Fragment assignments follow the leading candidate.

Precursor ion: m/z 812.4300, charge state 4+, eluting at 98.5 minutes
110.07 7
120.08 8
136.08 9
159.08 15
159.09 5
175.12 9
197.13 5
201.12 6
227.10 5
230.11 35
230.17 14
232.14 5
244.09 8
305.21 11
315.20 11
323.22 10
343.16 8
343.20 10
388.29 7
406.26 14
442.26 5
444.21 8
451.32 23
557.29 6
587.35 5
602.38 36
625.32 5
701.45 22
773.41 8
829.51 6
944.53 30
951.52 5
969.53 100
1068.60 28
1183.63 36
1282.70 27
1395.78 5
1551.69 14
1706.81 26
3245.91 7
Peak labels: 602.38 -> b3 | 944.53 -> b6 | 1706.81 -> y13 | 451.32 -> y1 | 701.45 -> b4 | 406.26 -> b1 | 305.21 -> intact tag | 343.16 -> internal-VQD | 829.51 -> b5
Hits: {"[TMTpro]-TPVVQDLELGALPEEAAGGDEDREK[TMTpro]": "90%"}
Modifications: a TMTpro tag on the N-terminus and a TMTpro tag on K25; Elemental formula: C127[13C]14H230N32[15N]4O50; Calculated mass: 3245.6913 Da; Precursor error: -0.1 ppm; Intensity explained: 29%; Protein match: Myosin IXb (Myo9b, E9PZW8); Order taken from the database: P2-V3, L7-L12, P13-E24

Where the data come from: The origin of the sample is Mus musculus. Sample conditions: material: chondrocytes; extract: total protein (unenriched); fraction: 03. Digestion protease: trypsin. Analysis was carried out on Orbitrap Fusion Lumos.